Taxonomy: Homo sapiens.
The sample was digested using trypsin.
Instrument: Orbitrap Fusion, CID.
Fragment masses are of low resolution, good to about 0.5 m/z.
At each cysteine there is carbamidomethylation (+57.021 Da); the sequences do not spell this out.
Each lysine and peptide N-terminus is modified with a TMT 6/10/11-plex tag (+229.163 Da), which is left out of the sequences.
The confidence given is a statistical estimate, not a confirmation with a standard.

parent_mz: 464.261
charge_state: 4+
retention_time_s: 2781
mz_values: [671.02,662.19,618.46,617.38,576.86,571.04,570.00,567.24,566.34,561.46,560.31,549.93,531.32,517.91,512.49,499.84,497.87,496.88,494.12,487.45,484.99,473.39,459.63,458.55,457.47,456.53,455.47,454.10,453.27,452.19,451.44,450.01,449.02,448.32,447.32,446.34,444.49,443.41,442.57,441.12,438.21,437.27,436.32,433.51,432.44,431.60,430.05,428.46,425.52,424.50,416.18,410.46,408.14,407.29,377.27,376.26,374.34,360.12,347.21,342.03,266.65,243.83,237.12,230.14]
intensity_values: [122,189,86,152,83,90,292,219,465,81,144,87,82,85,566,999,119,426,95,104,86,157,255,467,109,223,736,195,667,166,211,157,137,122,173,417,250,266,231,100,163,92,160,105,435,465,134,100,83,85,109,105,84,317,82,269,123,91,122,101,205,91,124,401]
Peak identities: y1 376.26; y5++ 431.60; y7++ 570.00; y9++ 671.02; y1 isotope 377.27
Match: RQTTFESQDRK
Probability: 90%
Theoretical neutral mass: 1853.0161 Da
Share of listed intensity explained: 9%
Bond coverage: 4 of 10
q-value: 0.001
Protein match: Nucleolar protein 8 (NOL8, Q76FK4)
Residues: 647-657
Species: Homo sapiens
Measured neutral mass: 1853.015 Da
Order not shown by the fragments: R1-Q2, F5-E6, S7-R10